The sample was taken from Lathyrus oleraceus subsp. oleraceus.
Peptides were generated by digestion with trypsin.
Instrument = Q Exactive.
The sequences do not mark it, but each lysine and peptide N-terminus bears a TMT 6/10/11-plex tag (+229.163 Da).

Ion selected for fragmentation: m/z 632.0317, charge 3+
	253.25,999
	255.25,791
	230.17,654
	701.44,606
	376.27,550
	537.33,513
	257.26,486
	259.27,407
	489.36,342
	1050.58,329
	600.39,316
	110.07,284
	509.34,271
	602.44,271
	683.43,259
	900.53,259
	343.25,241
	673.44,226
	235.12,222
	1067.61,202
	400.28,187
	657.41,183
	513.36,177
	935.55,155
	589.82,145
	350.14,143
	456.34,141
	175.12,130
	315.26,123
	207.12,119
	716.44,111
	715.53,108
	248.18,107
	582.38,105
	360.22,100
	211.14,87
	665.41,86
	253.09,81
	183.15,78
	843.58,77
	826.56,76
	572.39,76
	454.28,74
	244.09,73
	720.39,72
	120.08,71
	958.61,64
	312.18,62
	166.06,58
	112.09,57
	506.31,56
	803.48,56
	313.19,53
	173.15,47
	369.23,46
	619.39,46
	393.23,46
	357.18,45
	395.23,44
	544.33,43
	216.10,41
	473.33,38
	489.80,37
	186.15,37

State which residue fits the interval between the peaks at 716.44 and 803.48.
Subtraction gives 87.04, which matches the residue mass of serine (S) (87.03).

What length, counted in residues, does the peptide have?
15 residues long.

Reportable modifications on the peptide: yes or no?
Negative.

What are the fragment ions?
y1+ +R (175.12), y3+ +AF (393.23), y4+ +I (506.31), y5+ +L (619.39), y6+ +P (716.44), y7+ +S (803.48), y8+ +P (900.53), b1+ +L (343.25), b2+ +G (400.28), b3+ +H (537.33), b5++ +IS (369.23), b9++ (589.82), b5-H2O++ (360.22), a1+ (315.26), a3+ (509.34), PSPL internal (395.23), H immonium (110.07), R-NH3 immonium (112.09), F immonium (120.08), intact tag (230.17)

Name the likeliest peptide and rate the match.
LGHISQEPSPLIAFR [99%]
Apparently also in the isolation window: LLGSTPHDQLLIK, 3+, precursor 631.73. Ions: y1+ (376.27), b2+ (456.34), y2+ (489.36), b3+ (513.36), b4+ (600.39), y3+ (602.44), b5+ (701.44), y4+ (715.53), y5+ (843.58), b7+ (935.55), y6+ (958.61), b8+ (1050.58)